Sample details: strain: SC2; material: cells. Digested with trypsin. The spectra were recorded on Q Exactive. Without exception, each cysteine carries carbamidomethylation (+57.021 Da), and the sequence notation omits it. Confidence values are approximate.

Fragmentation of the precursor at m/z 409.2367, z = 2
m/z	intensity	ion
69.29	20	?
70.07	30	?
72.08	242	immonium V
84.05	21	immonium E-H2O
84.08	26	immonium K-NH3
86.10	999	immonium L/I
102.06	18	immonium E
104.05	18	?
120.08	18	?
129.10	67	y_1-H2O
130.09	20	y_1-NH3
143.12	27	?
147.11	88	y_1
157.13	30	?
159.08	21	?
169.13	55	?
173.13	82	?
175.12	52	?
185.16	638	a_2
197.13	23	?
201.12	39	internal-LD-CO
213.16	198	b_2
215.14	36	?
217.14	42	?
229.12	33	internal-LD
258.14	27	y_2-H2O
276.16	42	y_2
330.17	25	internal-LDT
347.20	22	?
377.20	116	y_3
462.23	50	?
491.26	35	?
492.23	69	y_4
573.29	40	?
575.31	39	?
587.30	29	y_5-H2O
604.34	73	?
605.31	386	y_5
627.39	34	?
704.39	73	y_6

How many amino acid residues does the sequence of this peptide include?
A total of 7 residues.

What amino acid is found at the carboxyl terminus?
K, lysine.

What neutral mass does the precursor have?
Applying (m/z − 1.00728) × 2 yields 816.459 Da.

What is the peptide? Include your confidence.
LVLDTEK
How sure: secure, 99%
Competing matches: none in contention

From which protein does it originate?
Small ribosomal subunit protein bS16 (rpsP, A0A3G8M7C3, Methylocystis rosea), residues 52 to 58.

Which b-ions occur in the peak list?
b2.

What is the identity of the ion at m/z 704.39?
m/z 704.39 = y_6; the last 6 residues (VLDTEK), charge 1+.